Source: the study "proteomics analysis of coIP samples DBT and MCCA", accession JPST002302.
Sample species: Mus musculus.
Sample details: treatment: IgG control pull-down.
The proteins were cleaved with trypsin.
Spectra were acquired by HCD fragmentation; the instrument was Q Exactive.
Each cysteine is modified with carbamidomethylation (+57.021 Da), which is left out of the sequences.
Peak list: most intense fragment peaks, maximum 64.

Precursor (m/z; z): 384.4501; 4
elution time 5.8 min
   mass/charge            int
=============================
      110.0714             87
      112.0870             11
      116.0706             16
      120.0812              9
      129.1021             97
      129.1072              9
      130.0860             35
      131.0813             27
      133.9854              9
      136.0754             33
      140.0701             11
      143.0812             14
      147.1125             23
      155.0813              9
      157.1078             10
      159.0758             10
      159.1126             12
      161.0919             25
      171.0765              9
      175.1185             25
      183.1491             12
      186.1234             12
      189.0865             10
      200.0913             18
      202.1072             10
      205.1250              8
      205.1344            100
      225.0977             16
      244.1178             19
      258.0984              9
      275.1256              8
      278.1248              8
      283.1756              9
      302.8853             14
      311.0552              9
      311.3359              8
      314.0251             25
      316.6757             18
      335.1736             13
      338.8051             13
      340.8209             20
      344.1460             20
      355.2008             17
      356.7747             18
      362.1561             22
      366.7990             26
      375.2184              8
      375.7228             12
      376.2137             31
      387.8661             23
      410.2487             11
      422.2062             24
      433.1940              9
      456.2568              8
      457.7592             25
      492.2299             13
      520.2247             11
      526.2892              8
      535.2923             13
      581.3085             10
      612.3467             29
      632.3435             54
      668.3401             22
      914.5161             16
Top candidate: TSASHHPGKPLSGMK (99%)
Modified residues: none
Elemental formula: C65H107N21O20S
Theoretical neutral mass: 1533.7722 Da
Cleavages seen: 8 of 14
Protein: Ubiquinone biosynthesis O-methyltransferase, mitochondrial (Coq3, Q8BMS4)
Organism: Mus musculus
Labelled peaks: y1-H2O = 129.1021, imm(H) = 110.0714, y6 = 632.3435, y1-NH3 = 130.0860, y9++ = 457.7592, a2 = 161.0919, y4 = 422.2062, y1 = 147.1125, SHH internal = 362.1561, SHH-H2O internal = 344.1460, y6++ = 316.6757, y9 = 914.5161, y5 = 535.2923, y3 = 335.1736, b2 = 189.0865, PGK internal = 283.1756, b2-H2O = 171.0765, ASHH internal = 433.1940, y10++ = 526.2892